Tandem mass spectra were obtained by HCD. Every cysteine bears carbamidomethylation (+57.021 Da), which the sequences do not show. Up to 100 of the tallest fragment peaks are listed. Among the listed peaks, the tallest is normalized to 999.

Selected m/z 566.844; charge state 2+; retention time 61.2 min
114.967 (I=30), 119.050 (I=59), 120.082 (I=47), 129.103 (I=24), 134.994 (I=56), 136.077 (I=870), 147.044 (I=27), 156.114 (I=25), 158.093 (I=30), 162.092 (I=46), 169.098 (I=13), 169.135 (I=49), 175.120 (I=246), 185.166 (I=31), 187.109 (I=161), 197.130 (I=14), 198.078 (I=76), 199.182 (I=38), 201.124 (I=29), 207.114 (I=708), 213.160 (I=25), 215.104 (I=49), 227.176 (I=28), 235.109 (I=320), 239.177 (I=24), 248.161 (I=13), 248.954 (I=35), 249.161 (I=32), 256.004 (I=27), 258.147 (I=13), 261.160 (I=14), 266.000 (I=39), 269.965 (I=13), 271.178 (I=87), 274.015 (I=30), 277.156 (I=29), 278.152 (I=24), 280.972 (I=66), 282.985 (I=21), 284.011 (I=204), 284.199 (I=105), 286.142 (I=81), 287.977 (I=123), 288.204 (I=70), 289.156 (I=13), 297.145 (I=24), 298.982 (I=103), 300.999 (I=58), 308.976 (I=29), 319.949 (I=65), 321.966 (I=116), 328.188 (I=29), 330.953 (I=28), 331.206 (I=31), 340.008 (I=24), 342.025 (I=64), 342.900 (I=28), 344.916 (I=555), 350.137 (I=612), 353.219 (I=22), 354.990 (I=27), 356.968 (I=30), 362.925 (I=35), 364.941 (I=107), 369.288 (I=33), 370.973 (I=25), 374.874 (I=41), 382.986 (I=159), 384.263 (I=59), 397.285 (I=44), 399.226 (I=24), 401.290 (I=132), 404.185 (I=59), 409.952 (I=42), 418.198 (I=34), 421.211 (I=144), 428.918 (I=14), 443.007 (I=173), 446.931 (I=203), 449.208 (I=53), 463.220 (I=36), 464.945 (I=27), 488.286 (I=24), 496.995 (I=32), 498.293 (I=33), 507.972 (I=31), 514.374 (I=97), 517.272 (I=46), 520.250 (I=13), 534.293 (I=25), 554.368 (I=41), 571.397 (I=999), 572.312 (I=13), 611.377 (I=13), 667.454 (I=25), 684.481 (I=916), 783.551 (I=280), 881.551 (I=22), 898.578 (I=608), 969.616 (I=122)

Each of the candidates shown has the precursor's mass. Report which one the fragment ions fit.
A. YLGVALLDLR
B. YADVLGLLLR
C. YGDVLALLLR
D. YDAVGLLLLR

Option B, YADVLGLLLR. Count the b and y ions that match: 4 for A, 12 for B, 5 for C and 9 for D.

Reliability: near certain
Peak identities:
mz,ion
136.077,Imm-Y
158.093,y1-NH3
175.120,y1
185.166,internal VL-CO
187.109,internal DV-CO
199.182,internal LL-CO
207.114,a2
213.160,internal VL
215.104,internal DV
227.176,internal LL
235.109,b2
271.178,y2-NH3
284.199,internal LGL
286.142,internal ADV
288.204,y2
328.188,internal DVL
350.137,b3
384.263,y3-NH3
397.285,internal LGLL
399.226,internal ADVL
401.290,y3
421.211,a4
449.208,b4
514.374,y4
554.368,y5-NH3
571.397,y5
667.454,y6-NH3
684.481,y6
783.551,y7
881.551,y8-NH3
898.578,y8
969.616,y9